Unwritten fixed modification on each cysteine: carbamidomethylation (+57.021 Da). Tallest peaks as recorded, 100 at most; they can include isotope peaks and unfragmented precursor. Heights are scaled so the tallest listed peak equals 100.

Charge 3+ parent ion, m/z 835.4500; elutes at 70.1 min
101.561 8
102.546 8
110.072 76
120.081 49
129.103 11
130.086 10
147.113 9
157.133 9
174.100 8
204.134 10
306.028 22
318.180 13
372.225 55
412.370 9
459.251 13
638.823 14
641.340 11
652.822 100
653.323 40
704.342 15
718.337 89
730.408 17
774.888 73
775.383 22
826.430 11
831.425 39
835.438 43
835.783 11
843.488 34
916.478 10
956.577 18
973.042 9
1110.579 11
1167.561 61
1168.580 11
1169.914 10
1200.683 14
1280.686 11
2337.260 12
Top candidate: (+26)-LARDEGWLAEHMLILGITSPAGK
Estimated probability: 50%
Precursor neutral mass: 2503.328 Da
Ion assignments:
m/z 147.11: y1
m/z 204.13: y2
m/z 372.23: y4
m/z 459.25: y5
m/z 730.41: y8
m/z 843.49: y9
m/z 956.58: y10
m/z 1200.68: y12
m/z 1167.56: b10
m/z 652.82: b11²⁺
m/z 718.34: b12²⁺
m/z 774.89: b13²⁺
m/z 831.43: b14²⁺
m/z 916.48: b16²⁺
m/z 129.10: y1-H2O
m/z 130.09: y1-NH3
m/z 110.07: H immonium
m/z 653.32: b11²⁺+i
m/z 775.38: b13²⁺+i

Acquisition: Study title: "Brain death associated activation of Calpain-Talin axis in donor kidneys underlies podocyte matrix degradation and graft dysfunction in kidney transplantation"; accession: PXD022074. Origin (species): Homo sapiens. The study asks whether proteolytic degradation of podocyte cytoskeletal proteins in kidneys donated after brain death relates to post-transplant graft dysfunction. Pooled donor kidney biopsies from suboptimal and good outcome groups were separated by SDS-PAGE, and gel lanes were cut into slices for protein topography and migration analysis (PROTOMAP). Each pool was run in two aliquot lanes. Experimental condition: run type: fraction series; material: kidney cortex biopsy, pooled; fraction: gel slice 11. Digestion enzyme: trypsin. The data come from Q Exactive HF.